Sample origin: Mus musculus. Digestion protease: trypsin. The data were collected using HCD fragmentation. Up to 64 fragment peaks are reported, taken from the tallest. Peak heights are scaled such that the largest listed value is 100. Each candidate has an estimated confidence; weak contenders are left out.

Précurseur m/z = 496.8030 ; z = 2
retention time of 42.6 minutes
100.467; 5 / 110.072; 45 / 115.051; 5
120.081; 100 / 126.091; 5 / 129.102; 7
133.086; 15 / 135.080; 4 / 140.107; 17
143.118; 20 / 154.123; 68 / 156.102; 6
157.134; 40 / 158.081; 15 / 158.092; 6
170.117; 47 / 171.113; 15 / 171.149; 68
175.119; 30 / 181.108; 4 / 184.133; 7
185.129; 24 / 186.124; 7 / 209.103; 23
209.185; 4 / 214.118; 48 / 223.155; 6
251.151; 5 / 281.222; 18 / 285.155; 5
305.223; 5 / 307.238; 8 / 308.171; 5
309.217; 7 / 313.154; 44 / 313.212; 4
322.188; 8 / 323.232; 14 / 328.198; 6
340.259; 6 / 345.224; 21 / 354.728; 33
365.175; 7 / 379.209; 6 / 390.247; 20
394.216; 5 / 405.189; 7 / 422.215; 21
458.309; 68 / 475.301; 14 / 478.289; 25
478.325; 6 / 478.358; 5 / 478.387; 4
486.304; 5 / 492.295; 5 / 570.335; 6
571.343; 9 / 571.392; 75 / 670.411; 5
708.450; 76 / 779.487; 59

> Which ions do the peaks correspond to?
175.12 -> y1 +R, 345.22 -> y3 +GI, 458.31 -> y4 +L, 571.39 -> y5 +I, 708.45 -> y6 +H, 354.73 -> y6^2+, 779.49 -> y7 +A, 390.25 -> y7^2+, 115.05 -> b1 +[Carbamyl]-A, 214.12 -> b2 +V, 285.16 -> b3 +A, 422.22 -> b4 +H, 158.09 -> y1-NH3, 328.20 -> y3-NH3, 186.12 -> a2, 143.12 -> int(VA-CO), 171.11 -> int(VA), 181.11 -> int(AH-CO), 209.10 -> int(AH), 223.16 -> int(HI-CO), 251.15 -> int(HI), 308.17 -> int(VAH), 322.19 -> int(AHI), 110.07 -> imm H

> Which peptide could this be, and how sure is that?
[Carbamyl]-AVAHILGIR
Assignment confidence: 0.85
Also possible: none in contention

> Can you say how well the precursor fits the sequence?
The m/z calculates to 496.8036, so the error is -1.3 ppm.

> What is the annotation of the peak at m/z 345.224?
m/z 345.224 = y3; the last 3 residues (GIR), charge 1+.

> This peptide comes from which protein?
Fatty acid synthase (Fasn, P19096), residues 2124 to 2132.